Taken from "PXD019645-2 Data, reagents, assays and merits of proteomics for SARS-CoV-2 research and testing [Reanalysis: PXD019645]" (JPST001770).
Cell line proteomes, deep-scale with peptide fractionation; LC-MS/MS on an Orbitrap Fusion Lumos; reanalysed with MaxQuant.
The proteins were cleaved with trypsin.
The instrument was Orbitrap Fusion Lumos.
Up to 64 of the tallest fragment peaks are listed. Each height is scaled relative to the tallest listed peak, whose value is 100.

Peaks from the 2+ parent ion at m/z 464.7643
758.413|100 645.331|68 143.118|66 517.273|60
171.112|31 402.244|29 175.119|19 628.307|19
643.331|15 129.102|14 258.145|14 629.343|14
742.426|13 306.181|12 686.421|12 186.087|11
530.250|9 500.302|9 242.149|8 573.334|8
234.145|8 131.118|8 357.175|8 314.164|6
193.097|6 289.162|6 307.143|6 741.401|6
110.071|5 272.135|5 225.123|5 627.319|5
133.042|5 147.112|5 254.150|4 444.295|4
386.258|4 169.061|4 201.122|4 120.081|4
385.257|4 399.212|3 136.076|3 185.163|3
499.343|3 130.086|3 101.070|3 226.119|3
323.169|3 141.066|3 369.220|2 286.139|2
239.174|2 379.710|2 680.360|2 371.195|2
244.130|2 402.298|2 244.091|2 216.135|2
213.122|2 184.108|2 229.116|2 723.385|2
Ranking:
1. AVLQDINR [0.99]
Calculated monoisotopic mass: 927.5138 Da
Observed mass: 927.514 Da
Peak assignments: {"101.07": "imm(Q)", "143.12": "a2", "171.11": "b2", "175.12": "y1", "201.12": "int(DI-CO)", "229.12": "int(DI)", "242.15": "int(LQ)", "244.09": "int(QD)", "272.14": "y2-NH3", "289.16": "y2", "314.16": "y5-H2O^2", "323.17": "y5^2", "357.18": "int(LQD)", "371.20": "y6-NH3^2", "379.71": "y6^2", "402.24": "y3", "517.27": "y4", "627.32": "y5-H2O", "628.31": "y5-NH3", "645.33": "y5", "758.41": "y6"}